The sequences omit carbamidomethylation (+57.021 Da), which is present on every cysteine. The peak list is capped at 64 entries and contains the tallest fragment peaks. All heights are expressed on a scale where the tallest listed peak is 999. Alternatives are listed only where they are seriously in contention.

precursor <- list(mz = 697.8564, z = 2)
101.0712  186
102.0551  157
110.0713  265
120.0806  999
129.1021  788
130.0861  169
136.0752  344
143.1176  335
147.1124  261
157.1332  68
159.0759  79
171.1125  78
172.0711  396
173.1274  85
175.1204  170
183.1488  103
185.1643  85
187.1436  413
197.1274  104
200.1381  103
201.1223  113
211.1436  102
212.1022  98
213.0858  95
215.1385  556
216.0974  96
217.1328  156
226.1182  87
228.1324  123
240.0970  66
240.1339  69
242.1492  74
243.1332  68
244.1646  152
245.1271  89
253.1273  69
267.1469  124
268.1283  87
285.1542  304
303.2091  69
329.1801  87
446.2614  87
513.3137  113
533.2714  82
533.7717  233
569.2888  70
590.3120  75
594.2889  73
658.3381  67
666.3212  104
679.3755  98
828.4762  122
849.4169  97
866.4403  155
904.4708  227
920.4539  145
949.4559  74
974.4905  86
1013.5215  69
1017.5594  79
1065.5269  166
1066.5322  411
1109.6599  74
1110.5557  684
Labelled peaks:
mz,ion
175.1204,y1 +R
666.3212,y5
866.4403,y7 +TV
1013.5215,y8 +F
1110.5557,y9 +P
172.0711,b2 +NG
285.1542,b3 +I
849.4169,y7-17
267.1469,b3-18
268.1283,b3-17
120.0806,imm. F
136.0752,imm. Y
Peptide call: NGIPFTVYDNVR
Estimated confidence: 0.99
Runners-up: none close
PTMs: none | Theoretical neutral mass: 1393.6990 Da | Matched intensity: 31% | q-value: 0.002 | Protein: Hydroxyacid-oxoacid transhydrogenase, mitochondrial (ADHFE1, Q8IWW8) | Position in protein: 100-111 | Protein's organism: Homo sapiens

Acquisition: Species sampled: Homo sapiens. Protease used: trypsin. MS instrument: Q Exactive HF | fragmentation: HCD.